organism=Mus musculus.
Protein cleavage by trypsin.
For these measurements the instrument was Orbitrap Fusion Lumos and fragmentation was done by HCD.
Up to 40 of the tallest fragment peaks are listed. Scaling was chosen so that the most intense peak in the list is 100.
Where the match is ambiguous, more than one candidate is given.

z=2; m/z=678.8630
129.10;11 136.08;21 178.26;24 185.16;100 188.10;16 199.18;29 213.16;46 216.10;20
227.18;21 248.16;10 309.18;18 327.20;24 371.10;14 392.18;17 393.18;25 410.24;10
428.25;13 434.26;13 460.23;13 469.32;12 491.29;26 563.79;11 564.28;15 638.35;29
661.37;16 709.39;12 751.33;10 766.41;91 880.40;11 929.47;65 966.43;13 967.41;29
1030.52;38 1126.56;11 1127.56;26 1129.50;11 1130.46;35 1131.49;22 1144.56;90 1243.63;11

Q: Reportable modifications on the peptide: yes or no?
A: Modifications to report: none.

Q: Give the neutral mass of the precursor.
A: The m/z less the proton mass (1.00728), all multiplied by 2, is 1355.711 Da.

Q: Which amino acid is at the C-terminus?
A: Lysine (K)

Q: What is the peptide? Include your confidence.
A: IVNTYGAFGSVTK
Confidence in the match: 99%

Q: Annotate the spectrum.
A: y1-H2O (129.10); Y immonium (136.08); a2 (185.16); int. NT-CO (188.10); b2 (213.16); int. NT (216.10); y2 (248.16); b3 (327.20); b4-H2O (410.24); b4 (428.25); y4 (434.26); y5 (491.29); y11-H2O++ (563.79); y11-NH3++ (564.28); y6 (638.35); y7 (709.39); y8 (766.41); y9 (929.47); y10 (1030.52); y11-H2O (1126.56); y11 (1144.56); y12 (1243.63)

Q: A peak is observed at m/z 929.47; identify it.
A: mz=929.47; ion=y9; description=the last 9 residues (YGAFGSVTK), charge 1+

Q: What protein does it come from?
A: Lipase maturation factor 1 (Lmf1, Q3U3R4), residues 404 to 416.

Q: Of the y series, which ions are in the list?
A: y2, y4, y5, y6, y7, y8, y9, y10, y11 and y12.